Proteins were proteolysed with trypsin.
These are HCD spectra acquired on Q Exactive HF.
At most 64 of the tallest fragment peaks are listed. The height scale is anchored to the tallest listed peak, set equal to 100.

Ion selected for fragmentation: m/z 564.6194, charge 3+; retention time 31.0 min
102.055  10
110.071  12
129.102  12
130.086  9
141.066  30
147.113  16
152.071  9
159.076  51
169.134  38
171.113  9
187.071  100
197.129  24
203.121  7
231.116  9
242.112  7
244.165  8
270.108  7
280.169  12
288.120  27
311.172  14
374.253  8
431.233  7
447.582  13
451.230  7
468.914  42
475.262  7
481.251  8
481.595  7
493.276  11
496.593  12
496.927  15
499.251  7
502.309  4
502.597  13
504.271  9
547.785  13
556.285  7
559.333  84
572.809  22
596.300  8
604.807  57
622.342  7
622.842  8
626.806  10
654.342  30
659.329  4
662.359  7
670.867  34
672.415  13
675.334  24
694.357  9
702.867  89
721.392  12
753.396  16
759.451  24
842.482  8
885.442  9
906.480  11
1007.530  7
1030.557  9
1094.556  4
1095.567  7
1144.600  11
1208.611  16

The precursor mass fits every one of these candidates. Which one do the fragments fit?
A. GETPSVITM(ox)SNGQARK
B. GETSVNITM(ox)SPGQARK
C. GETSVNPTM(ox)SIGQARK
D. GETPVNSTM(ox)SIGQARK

D, sequence GETPVNSTM(ox)SIGQARK.

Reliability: 0.99
Labelled peaks: 147.113 = y1+ | 374.253 = y3+ | 502.309 = y4+ | 559.333 = y5+ | 280.169 = y5++ | 672.415 = y6+ | 759.451 = y7+ | 906.480 = y8+ | 1007.530 = y9+ | 504.271 = y9++ | 1094.556 = y10+ | 547.785 = y10++ | 1208.611 = y11+ | 604.807 = y11++ | 654.342 = y12++ | 702.867 = y13++ | 468.914 = y13+++ | 753.396 = y14++ | 502.597 = y14+++ | 187.071 = b2+ | 288.120 = b3+ | 129.102 = y1-H2O+ | 130.086 = y1-NH3+ | 842.482 = y8-CH4SO+ | 572.809 = y11-CH4SO++ | 596.300 = y11-NH3++ | 622.342 = y12-CH4SO++ | 670.867 = y13-CH4SO++ | 694.357 = y13-NH3++ | 721.392 = y14-CH4SO++ | 270.108 = b3-H2O+ | 159.076 = a2+ | 169.134 = PV-CO internal | 171.113 = IG internal | 197.129 = PV internal | 311.172 = PVN internal | 499.251 = PVNST internal | 102.055 = immonium E | 622.842 = y12-CH4SO++ 13C